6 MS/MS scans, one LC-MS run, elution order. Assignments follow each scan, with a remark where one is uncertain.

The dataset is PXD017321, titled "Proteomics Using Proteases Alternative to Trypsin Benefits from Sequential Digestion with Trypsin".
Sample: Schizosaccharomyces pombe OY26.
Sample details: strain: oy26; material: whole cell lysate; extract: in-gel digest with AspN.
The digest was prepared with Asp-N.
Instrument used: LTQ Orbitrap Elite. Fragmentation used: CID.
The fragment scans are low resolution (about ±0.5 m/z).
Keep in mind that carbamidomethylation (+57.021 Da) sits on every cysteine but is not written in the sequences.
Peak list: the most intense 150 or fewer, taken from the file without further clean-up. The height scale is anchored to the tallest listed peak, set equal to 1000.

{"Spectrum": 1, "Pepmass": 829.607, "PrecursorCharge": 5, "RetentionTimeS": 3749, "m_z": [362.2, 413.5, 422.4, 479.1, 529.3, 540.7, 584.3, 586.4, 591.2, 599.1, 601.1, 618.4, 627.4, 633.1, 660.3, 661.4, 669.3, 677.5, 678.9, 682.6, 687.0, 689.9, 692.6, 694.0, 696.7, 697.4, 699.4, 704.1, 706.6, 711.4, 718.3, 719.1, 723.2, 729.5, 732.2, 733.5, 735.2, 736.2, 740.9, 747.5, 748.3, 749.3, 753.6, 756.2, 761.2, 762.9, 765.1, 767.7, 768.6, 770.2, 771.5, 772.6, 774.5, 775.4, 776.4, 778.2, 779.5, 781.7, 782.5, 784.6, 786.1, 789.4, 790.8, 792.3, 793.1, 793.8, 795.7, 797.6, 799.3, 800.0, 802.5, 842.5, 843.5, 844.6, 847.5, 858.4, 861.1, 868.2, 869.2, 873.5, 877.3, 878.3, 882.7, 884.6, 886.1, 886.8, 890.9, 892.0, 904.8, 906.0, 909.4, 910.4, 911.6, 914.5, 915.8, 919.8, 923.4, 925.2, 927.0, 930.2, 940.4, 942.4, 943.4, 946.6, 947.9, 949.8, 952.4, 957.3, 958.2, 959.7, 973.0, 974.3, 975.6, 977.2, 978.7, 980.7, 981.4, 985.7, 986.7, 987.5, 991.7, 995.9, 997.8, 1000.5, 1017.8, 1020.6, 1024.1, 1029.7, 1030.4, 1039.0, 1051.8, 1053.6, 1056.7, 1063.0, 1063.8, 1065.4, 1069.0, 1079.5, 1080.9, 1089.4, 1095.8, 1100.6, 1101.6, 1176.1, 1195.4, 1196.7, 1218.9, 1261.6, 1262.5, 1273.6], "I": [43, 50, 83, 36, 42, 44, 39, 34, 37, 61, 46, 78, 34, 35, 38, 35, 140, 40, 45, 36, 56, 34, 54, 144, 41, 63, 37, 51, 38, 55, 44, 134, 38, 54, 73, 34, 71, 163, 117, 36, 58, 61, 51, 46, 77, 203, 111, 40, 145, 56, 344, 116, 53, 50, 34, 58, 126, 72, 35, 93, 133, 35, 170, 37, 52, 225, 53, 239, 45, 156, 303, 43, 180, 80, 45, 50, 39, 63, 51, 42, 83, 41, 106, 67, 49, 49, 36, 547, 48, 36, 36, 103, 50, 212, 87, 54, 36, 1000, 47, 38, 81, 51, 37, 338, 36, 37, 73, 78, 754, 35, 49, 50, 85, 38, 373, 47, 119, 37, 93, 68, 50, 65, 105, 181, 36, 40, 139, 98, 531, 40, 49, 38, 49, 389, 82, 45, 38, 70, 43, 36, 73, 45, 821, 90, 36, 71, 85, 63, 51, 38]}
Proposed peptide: DEYRQHFSSIEKKPAEEQPTSNAVVSEVNPQQQKSQ picked at isotope +1 (prob. 0.90)
Peak identities: 362.2 [y3], 422.4 [y7++], 618.4 [y5], 771.5 [y14++], 843.5 [y7], 844.6 [y7 isotope], 892.0 [b23+++], 925.2 [b24+++], 940.4 [y8-NH3], 958.2 [b25+++], 1063.0 [b28+++], 1176.1 [b31+++], 1218.9 [b32+++]

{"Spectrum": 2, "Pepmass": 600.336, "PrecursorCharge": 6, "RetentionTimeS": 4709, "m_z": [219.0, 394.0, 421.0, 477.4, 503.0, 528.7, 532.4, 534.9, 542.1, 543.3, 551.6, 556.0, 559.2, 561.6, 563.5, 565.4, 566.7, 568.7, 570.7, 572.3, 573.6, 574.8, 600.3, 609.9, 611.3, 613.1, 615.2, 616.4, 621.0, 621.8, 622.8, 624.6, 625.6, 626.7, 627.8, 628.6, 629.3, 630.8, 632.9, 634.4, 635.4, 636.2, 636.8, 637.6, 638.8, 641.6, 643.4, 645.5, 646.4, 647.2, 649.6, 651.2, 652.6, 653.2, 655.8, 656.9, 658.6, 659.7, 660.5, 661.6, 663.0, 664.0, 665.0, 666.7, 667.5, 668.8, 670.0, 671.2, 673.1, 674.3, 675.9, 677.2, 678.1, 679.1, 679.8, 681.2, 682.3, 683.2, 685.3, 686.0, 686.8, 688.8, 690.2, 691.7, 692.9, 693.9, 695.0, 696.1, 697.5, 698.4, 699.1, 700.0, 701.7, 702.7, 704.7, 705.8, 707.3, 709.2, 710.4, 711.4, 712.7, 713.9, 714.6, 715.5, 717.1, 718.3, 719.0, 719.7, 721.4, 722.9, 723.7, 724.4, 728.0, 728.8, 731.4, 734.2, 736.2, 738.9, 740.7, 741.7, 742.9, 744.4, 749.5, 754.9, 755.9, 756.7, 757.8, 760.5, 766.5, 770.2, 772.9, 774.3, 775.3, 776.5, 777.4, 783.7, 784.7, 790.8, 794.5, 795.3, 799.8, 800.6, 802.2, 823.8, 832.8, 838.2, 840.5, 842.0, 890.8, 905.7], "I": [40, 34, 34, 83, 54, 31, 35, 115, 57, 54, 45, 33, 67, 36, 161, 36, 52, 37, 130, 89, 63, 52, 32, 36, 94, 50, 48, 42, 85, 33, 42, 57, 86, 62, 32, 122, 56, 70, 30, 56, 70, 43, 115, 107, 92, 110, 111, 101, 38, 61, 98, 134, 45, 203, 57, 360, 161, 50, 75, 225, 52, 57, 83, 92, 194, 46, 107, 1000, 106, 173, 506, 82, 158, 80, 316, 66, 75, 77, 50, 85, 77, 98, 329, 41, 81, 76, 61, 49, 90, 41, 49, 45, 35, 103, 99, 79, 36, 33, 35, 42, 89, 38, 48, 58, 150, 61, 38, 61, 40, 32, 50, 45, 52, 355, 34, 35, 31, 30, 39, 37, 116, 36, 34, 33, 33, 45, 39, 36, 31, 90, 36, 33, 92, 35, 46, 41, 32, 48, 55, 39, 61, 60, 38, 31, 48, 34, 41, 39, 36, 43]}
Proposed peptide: DMAGVMKPKAARLLISAIREKHPELPIHVHTH picked at isotope +1 (prob. 0.80)
Peak identities: 477.4 [y8++], 840.5 [y7]

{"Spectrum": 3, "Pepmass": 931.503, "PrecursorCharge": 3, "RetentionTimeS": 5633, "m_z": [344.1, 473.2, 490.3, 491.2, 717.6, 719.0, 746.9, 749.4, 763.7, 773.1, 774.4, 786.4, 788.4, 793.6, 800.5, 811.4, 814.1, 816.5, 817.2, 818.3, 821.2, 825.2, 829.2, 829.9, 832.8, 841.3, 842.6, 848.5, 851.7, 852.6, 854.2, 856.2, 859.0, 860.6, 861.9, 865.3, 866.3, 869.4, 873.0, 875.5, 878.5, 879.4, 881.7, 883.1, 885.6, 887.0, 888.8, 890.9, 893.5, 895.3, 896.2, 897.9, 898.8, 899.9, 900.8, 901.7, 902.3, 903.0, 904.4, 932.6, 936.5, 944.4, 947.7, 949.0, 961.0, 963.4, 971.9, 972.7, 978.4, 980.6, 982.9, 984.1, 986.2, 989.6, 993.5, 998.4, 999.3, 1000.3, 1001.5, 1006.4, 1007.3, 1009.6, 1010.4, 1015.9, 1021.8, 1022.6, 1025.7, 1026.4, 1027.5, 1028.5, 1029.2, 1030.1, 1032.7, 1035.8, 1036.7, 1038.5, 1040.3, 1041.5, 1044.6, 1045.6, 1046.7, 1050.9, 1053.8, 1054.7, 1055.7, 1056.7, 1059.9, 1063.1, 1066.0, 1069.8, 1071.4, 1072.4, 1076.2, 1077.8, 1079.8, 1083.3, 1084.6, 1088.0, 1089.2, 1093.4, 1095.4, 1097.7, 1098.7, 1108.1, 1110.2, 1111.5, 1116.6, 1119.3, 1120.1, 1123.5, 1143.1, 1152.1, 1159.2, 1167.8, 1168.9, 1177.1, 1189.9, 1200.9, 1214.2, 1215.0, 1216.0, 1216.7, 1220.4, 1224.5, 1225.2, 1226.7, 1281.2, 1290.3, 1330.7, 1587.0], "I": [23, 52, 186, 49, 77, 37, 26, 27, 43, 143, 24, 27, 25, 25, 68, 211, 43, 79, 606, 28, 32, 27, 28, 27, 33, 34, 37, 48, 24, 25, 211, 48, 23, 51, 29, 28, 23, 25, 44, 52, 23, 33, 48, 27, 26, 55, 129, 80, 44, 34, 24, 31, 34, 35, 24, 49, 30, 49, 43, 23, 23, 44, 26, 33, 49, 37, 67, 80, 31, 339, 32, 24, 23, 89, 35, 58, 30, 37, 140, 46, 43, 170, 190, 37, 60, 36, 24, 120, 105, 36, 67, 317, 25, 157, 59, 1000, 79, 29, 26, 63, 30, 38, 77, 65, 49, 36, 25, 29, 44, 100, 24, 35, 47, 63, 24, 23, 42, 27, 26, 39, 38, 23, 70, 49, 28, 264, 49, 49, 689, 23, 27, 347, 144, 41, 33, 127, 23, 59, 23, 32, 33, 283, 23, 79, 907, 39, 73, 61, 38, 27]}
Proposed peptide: DVEPLYGPTYLPRKFKVGVAAPPYN picked at isotope +1 (prob. 0.80); else DVEPLYGPTYLPRKFKVGVAAPPYN(deam) (prob. 0.20)
Peak identities, assuming the first: 344.1 [b3], 490.3 [y4], 491.2 [y4 isotope], 774.4 [b7], 788.4 [y8], 817.2 [y22+++], 888.8 [b15++], 972.7 [b9], 1009.6 [y18++], 1038.5 [y19++], 1120.1 [y20++]

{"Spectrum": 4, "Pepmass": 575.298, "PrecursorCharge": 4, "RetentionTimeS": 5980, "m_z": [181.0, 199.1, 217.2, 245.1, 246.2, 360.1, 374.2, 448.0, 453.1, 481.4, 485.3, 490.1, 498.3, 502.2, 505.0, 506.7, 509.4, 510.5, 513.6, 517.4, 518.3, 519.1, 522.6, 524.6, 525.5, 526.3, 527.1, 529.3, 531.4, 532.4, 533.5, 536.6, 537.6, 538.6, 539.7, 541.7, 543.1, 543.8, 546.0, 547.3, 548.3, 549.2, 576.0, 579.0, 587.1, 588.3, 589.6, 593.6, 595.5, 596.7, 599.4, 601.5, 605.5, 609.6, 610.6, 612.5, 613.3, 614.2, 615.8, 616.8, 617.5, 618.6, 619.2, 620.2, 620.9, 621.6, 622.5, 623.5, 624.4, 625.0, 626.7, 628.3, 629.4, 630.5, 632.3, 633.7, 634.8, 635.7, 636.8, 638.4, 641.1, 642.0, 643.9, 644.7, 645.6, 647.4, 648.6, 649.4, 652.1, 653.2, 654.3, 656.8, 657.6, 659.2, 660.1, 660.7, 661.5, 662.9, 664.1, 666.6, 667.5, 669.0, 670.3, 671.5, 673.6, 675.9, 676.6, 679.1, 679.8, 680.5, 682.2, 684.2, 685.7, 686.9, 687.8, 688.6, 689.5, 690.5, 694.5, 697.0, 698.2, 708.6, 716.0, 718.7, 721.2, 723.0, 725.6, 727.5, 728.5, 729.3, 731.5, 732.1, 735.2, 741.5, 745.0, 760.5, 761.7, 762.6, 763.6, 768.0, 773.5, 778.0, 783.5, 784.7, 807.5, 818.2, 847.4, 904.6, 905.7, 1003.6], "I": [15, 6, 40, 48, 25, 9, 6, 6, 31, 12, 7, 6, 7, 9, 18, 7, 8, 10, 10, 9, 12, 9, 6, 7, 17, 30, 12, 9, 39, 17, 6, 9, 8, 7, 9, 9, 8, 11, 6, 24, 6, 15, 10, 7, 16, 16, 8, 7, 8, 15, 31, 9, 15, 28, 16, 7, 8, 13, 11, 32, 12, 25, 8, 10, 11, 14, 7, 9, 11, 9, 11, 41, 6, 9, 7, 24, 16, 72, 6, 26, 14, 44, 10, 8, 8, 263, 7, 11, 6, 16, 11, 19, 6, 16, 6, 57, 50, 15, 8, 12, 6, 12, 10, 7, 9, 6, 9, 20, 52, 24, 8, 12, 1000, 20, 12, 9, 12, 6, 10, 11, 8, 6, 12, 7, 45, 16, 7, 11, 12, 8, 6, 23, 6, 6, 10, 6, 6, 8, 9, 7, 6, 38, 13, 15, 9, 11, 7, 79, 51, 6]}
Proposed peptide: DEN(deam)GSIKLFNKFPFEGVEVK (prob. 0.80); else DENGSIKLFN(deam)KFPFEGVEVK (prob. 0.10)
Peak identities, assuming the first: 217.2 [a2], 245.1 [b2], 526.3 [y9++], 531.4 [y5], 532.4 [y5 isotope], 638.4 [y11-H2O++], 647.4 [y11++ or y17+++], 685.7 [y18+++], 721.2 [y12++]

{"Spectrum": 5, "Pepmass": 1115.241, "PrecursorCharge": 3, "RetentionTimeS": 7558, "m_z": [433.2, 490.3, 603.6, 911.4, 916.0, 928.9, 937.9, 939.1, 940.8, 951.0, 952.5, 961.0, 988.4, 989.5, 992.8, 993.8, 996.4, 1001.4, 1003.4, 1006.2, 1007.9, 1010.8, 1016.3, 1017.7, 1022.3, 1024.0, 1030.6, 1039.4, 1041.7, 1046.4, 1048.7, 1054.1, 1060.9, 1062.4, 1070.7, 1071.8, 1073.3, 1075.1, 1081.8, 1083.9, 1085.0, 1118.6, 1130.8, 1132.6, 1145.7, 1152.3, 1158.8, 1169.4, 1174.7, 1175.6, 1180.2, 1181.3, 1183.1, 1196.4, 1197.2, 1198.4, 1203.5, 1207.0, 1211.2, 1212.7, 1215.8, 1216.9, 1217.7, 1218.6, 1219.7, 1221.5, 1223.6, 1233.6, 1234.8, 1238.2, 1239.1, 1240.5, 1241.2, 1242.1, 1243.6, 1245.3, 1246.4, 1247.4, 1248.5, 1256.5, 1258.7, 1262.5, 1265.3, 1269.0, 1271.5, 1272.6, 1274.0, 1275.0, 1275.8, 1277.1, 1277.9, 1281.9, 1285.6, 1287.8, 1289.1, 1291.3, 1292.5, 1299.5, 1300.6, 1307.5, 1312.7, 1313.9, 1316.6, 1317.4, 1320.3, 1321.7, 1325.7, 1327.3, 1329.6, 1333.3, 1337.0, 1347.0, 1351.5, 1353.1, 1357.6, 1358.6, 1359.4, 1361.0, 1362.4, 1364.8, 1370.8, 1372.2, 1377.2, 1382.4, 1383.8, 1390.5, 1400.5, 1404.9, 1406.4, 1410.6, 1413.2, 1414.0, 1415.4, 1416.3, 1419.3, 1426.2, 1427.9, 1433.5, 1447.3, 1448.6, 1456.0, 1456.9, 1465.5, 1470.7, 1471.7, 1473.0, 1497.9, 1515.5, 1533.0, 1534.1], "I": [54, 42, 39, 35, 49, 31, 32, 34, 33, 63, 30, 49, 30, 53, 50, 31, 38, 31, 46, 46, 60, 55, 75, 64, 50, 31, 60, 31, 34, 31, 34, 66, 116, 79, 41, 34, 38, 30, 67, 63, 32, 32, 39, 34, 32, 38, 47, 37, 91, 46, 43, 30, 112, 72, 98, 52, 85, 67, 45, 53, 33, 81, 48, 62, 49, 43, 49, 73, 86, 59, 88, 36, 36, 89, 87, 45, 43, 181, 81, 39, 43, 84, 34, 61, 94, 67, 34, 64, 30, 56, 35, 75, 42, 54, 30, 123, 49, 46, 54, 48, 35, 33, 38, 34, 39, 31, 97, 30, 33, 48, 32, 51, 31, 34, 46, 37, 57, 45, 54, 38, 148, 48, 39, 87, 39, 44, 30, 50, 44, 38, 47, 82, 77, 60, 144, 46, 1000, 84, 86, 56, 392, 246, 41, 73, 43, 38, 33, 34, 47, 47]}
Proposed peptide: DVVSIENSKSDMKLLNVLSRYTSCIGPGLF picked at isotope +1 (prob. 0.85)
Peak identities: 433.2 [y4], 490.3 [y5], 1174.7 [b11], 1175.6 [b11 isotope], 1247.4 [b22++], 1357.6 [y12], 1358.6 [y12 isotope], 1370.8 [b24++], 1433.5 [b13], 1456.0 [b26++], 1470.7 [y13]

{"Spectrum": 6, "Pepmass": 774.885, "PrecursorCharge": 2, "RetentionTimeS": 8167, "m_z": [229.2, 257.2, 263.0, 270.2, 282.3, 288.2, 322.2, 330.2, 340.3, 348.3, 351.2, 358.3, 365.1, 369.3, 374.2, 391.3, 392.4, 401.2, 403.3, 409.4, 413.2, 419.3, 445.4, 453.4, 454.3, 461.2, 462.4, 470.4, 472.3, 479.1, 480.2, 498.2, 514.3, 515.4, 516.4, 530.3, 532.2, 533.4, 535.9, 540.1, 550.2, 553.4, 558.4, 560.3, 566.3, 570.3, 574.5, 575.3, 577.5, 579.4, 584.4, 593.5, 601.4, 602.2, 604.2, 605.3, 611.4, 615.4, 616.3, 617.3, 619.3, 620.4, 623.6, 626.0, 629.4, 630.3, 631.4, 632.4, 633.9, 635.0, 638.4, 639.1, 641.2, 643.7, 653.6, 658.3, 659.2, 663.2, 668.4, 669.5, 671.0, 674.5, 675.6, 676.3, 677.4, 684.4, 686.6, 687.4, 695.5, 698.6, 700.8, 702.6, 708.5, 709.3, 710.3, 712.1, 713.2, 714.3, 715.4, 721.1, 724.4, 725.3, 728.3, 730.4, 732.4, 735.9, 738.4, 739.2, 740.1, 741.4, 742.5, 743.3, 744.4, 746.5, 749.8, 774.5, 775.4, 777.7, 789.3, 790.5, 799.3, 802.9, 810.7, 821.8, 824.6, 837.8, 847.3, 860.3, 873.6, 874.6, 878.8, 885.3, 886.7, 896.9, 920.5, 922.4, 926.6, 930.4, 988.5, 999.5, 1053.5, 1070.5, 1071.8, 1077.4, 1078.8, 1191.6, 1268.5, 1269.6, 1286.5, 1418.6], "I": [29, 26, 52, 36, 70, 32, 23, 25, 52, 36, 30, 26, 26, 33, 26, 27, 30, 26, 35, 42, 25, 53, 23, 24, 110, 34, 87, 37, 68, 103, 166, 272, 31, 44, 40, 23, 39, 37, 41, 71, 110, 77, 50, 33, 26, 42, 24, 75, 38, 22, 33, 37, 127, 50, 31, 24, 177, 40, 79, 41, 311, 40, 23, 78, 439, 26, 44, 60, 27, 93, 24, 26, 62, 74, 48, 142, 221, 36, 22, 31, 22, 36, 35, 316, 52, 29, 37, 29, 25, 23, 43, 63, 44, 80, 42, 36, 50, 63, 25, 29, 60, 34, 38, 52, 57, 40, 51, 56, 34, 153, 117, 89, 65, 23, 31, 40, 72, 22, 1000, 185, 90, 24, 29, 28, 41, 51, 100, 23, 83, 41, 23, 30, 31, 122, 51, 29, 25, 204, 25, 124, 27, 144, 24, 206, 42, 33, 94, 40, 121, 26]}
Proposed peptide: (ac)-DVTNFGIPLASEML (prob. 0.80)
Peak identities: 263.0 [y2], 330.2 [a3], 479.1 [y4], 550.2 [y5], 619.3 [b5], 620.4 [b5 isotope], 658.3 [b6-H2O], 659.2 [b6-NH3], 663.2 [y6], 676.3 [b6], 677.4 [b6 isotope], 789.3 [b7], 790.5 [b7 isotope], 873.6 [y8], 874.6 [y8 isotope], 930.4 [y9], 999.5 [b9], 1070.5 [b10], 1077.4 [y10], 1191.6 [y11], 1268.5 [b12-H2O], 1286.5 [b12]